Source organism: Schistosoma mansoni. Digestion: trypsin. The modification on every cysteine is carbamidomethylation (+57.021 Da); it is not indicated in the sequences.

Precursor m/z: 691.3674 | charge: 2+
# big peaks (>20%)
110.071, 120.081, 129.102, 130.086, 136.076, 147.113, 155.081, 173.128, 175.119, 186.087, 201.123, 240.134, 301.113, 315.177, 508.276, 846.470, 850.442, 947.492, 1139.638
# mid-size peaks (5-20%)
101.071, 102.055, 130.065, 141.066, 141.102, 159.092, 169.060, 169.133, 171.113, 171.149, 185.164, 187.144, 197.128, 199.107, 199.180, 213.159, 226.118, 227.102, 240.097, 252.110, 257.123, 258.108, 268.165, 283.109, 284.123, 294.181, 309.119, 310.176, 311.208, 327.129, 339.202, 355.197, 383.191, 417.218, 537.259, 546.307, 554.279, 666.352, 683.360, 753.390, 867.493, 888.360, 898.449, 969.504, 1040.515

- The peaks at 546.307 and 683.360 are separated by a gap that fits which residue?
  The step is 137.053; histidine (H) has residue mass 137.059 and matches it.

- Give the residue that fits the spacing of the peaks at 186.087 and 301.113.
  A gap of 115.026 fits aspartate (D), residue mass 115.027.

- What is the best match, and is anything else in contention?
  NADLTAIHNWVK 99%

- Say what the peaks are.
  {"110.071": "Imm-H", "129.102": "y1-H2O", "130.086": "y1-NH3", "147.113": "y1", "159.092": "Imm-W", "169.060": "b2-NH3", "186.087": "b2", "283.109": "b3-H2O", "301.113": "b3", "537.259": "int. HNWV", "546.307": "y4", "683.360": "y5", "850.442": "y7-NH3", "867.493": "y7"}

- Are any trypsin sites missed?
  None.

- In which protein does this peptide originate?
  Putative thioredoxin-like protein (A0A3Q0KNS8), residues 222 to 233.

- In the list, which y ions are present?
  y1, y4, y5 and y7.